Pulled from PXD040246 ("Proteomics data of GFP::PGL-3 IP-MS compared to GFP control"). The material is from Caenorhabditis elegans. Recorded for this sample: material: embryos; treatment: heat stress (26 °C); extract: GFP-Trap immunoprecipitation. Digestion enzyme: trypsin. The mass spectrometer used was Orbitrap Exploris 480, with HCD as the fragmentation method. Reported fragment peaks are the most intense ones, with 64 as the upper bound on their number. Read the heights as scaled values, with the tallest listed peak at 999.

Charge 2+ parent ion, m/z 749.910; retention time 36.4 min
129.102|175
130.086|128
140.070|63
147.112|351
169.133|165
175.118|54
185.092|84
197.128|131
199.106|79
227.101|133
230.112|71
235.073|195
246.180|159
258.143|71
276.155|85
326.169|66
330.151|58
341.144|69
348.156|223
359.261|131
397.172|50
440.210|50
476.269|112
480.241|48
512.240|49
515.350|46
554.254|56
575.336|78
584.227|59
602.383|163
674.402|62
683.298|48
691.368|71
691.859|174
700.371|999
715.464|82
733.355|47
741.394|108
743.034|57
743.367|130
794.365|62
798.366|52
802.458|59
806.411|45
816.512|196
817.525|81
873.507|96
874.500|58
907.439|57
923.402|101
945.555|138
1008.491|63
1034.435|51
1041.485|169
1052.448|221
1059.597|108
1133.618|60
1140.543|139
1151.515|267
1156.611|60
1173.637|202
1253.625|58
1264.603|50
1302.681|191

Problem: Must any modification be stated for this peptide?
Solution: No modifications to list.

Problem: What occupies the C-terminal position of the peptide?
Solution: Lysine [K].

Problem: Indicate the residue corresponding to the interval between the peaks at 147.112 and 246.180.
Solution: Here the gap is 99.068, a match for valine (V) with its residue mass of 99.068.

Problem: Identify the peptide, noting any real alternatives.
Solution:
1) VPENNETISGVLVK | secure

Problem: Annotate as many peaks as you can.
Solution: y1 at 147.112, y2 at 246.180, y3 at 359.261, y5 at 515.350, y6 at 602.383, y7 at 715.464, y8 at 816.512, y9 at 945.555, y10 at 1059.597, y11 at 1173.637, y12 at 1302.681, y13^2 at 700.371, b2 at 197.128, b3 at 326.169, b4 at 440.210, b5 at 554.254, b6 at 683.298, b10 at 1041.485, b11 at 1140.543, b12 at 1253.625, y1-H2O at 129.102, y1-NH3 at 130.086, y11-NH3 at 1156.611, y13-H2O^2 at 691.368, y13-NH3^2 at 691.859, a2 at 169.133, parent-NH3^2 at 741.394, int. PE-CO at 199.106, int. PE at 227.101, int. ISG at 258.143, int. PEN at 341.144, int. PENNE at 584.227

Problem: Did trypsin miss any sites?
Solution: No, none.

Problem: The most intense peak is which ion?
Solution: The peak at m/z 700.371 is assigned to y13^2, which represents the last 13 residues (PENNETISGVLVK), charge 2+.